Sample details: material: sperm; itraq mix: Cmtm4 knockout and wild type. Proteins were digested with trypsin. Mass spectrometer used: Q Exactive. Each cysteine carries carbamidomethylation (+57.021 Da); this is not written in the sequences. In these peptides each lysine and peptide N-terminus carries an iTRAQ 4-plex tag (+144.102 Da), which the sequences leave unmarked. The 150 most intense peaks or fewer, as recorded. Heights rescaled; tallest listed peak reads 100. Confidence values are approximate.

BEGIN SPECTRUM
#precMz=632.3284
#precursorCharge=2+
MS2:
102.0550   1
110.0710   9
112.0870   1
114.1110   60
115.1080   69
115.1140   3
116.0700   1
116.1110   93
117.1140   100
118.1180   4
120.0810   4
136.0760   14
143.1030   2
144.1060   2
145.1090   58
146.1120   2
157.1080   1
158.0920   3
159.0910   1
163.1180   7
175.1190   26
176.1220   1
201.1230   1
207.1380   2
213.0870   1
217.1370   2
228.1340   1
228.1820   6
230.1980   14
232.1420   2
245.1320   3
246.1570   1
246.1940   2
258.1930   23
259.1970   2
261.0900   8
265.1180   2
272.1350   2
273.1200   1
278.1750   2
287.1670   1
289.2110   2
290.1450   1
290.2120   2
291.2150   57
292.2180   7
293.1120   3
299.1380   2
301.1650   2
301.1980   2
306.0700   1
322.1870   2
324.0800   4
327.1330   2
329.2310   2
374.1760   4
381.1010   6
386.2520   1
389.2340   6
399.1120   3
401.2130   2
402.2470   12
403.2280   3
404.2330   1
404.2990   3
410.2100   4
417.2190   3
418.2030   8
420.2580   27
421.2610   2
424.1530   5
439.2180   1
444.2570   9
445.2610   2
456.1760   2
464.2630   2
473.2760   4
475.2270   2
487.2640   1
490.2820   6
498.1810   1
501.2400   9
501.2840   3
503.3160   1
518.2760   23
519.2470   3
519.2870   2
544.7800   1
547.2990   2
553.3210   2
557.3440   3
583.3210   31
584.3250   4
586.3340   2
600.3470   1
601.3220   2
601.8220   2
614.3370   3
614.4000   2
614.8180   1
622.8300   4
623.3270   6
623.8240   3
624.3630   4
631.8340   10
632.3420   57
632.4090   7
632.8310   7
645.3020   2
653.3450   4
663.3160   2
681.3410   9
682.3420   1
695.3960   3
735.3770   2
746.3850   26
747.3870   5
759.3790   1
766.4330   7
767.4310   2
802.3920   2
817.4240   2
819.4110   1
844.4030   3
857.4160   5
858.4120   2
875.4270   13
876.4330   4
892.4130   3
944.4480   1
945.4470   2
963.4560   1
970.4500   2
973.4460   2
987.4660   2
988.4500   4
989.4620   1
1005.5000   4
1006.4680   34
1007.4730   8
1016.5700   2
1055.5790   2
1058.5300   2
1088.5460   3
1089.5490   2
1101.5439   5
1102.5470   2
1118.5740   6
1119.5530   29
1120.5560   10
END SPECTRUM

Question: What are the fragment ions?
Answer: y1 291.2150, y2 420.2580, y3 583.3210, y4 746.3850, y5 875.4270, y6 1006.4680, b1 258.1930, b2 389.2340, b3 518.2760, b4 681.3410, b5 844.4030, b6 973.4460, y2-H2O 402.2470, y2-NH3 403.2280, y5-H2O 857.4160, y6-H2O 988.4500, a1 230.1980, a3 490.2820, a4 653.3450, a6 945.4470, precursor-H2O^2+ 623.3270, int ME 261.0900, int EY-CO 265.1180, int EY 293.1120, int YY-CO 299.1380, int YY 327.1330, int MEY 424.1530, int EYY 456.1760, imm E 102.0550, imm Y 136.0760, cleaved tag 145.1090, tag reporter 114.1110, tag reporter 115.1080, tag reporter 115.1140, tag reporter 116.1110, tag reporter 117.1140, tag reporter iso1 118.1180, cleaved tag iso1 146.1120, b1 iso1 259.1970, y1 iso1 292.2180, y2-NH3 iso1 404.2330, y2 iso1 421.2610, y3 iso1 584.3250, precursor-H2O^2+ iso1 623.8240, b4 iso1 682.3420, y4 iso1 747.3870, y5-H2O iso1 858.4120, y5 iso1 876.4330, y6-H2O iso1 989.4620, y6 iso1 1007.4730

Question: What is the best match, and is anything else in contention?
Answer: IMEYYEK
Match probability: 99%

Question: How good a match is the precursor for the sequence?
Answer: m/z calculated: 632.3303. Resulting error: -3.0 ppm.

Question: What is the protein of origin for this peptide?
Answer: V-type proton ATPase subunit E 1 (Atp6v1e1, P50518), residues 53 to 59.

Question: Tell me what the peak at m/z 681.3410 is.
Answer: The peak at m/z 681.3410 comes from b4, that is, the first 4 residues (IMEY), charge 1+.